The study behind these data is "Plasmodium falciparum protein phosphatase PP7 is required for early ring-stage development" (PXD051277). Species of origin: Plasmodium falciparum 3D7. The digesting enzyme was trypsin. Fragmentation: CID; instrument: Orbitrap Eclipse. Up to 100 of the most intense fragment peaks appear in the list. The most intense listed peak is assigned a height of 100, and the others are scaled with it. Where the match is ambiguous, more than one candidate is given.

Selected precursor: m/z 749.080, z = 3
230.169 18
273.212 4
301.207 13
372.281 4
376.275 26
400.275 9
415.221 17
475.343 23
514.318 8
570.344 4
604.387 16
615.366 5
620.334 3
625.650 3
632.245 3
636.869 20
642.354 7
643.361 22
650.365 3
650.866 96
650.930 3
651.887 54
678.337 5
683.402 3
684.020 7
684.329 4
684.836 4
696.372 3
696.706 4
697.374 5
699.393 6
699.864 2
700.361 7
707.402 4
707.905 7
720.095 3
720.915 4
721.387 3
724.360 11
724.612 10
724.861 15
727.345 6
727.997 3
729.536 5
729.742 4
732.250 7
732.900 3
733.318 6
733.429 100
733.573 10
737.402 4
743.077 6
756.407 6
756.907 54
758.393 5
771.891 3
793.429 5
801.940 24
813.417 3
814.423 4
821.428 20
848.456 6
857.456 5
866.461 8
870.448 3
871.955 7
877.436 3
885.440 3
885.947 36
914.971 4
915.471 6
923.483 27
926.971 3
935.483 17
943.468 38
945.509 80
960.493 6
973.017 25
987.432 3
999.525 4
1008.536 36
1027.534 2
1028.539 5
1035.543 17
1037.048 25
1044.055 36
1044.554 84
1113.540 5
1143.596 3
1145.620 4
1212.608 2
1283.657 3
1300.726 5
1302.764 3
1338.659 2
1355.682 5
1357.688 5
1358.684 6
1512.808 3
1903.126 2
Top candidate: (+229.16)-AVNENGEK(+229.16)PDEEVK(+229.16) 99%
Modifications: a TMT 6/10/11-plex tag on the N-terminus, a TMT 6/10/11-plex tag on K8 and a TMT 6/10/11-plex tag on K14
Calculated monoisotopic mass: 2244.2206 Da
Bonds covered: 12 of 13
Source protein: DNA/RNA-binding protein ALBA4 (ALBA4, A0A5K1K8Y8)
Position in protein: 185-198
Taxon: Plasmodium falciparum
Neutral mass: 2244.218 Da
Residues whose order the peaks leave open: N5-G6
Peak labels:
ion	m/z
intact tag	230.169
a_1	273.212
b_1	301.207
a_2	372.281
y_1	376.275
b_2	400.275
y_2	475.343
b_3	514.318
internal K(+229.16)PD	570.344
y_3	604.387
a_4	615.366
b_8-NH3 2+	642.354
b_4	643.361
b_8 2+	650.866
y_7 2+	651.887
b_9 2+	699.393
y_8-H2O 2+	707.402
y_8-H2O 2+ 13C	707.905
y_4	733.429
p-H2O 3+	743.077
b_10 2+	756.907
y_10-NH3 2+	793.429
y_10 2+	801.940
b_6	814.423
b_11 2+	821.428
y_5	848.456
y_11-H2O 2+	857.456
y_11 2+	866.461
b_12-NH3 2+	877.436
b_12 2+	885.947
y_12-NH3 2+	914.971
a_7	915.471
y_12 2+	923.483
b_13-NH3 2+	926.971
b_13 2+	935.483
b_7	943.468
y_6	945.509
y_13 2+	973.017
b_8	1300.726
y_7	1302.764
b_10	1512.808